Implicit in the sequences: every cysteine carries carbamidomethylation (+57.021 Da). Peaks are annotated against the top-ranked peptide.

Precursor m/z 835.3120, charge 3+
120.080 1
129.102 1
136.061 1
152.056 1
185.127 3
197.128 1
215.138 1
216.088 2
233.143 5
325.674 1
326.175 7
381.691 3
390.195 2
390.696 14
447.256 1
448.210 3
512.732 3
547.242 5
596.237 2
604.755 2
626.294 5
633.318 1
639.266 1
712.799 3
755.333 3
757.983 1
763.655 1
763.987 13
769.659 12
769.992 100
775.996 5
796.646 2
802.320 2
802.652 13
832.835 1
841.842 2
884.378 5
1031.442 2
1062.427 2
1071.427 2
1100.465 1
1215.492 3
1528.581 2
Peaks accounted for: 185.127 -> y1, 233.143 -> y4^2, 326.175 -> y6^2, 390.696 -> y7^2, 448.210 -> y8^2, 512.732 -> y9^2, 626.294 -> b5, 755.333 -> b6, 884.378 -> b7, 1031.442 -> b8, 381.691 -> y7-H2O^2, 547.242 -> y10-H3PO4^2, 604.755 -> y11-H3PO4^2, 1100.465 -> b9-H3PO4, 1215.492 -> b10-H3PO4, 802.652 -> precursor-H3PO4^3, 120.080 -> F immonium
Proposed peptide: R(+10)IACDEEFS(ph)DS(ph)EDEGEGGR(+10)R(+10), 99%
Mods: a heavy SILAC label on R1, phosphorylation on S9, phosphorylation on S11, a heavy SILAC label on R19 and a heavy SILAC label on R20 | Matched intensity: 32% | Bond coverage: 10 of 19 | Source protein: Histone deacetylase 2 (HDAC2, Q92769) | Position in protein: 414-433 | Taxon: Homo sapiens

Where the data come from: Origin (species): Homo sapiens. Which instrument? Orbitrap Fusion.